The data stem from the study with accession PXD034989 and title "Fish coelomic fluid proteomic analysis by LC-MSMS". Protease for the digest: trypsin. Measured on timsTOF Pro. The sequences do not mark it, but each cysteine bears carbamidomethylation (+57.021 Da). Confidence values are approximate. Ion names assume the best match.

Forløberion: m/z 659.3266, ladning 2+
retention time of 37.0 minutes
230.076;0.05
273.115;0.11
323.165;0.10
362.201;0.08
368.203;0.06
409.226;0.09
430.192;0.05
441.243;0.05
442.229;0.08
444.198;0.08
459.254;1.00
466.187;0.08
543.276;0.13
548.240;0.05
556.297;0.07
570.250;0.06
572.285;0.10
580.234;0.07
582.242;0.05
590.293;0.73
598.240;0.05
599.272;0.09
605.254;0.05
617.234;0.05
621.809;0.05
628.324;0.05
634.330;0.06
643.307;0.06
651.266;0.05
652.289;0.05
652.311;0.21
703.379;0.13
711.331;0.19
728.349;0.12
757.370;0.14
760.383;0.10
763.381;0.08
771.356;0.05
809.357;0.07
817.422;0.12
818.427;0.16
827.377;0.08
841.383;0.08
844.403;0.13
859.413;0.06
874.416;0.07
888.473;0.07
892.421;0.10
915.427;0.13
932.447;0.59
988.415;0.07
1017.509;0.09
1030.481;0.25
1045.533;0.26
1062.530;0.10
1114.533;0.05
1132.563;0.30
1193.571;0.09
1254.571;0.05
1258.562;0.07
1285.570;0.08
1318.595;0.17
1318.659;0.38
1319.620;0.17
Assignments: [(362.201, "y3"), (459.254, "y4"), (590.293, "y5"), (703.379, "y6"), (817.422, "y7"), (932.447, "y8"), (1045.533, "y9"), (1132.563, "y10"), (273.115, "b3"), (728.349, "b7"), (441.243, "y4-H2O"), (442.229, "y4-NH3"), (572.285, "y5-H2O"), (915.427, "y8-NH3"), (621.809, "y11-H2O^2+"), (598.240, "b6-NH3"), (711.331, "b7-NH3"), (841.383, "b8-H2O"), (230.076, "internal DN"), (430.192, "internal SIDN")]
Leading candidate: GQSIDNIMPSQK
Assignment confidence: very high
Elemental formula: C54H92N16O20S; Bond coverage: 8 of 11; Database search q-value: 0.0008; Protein match: creatine kinase (KCRT, B5X6F1); Residues: 370-381; Measured neutral mass: 1316.639 Da; Residues whose order the peaks leave open: G1-Q2, S10-K12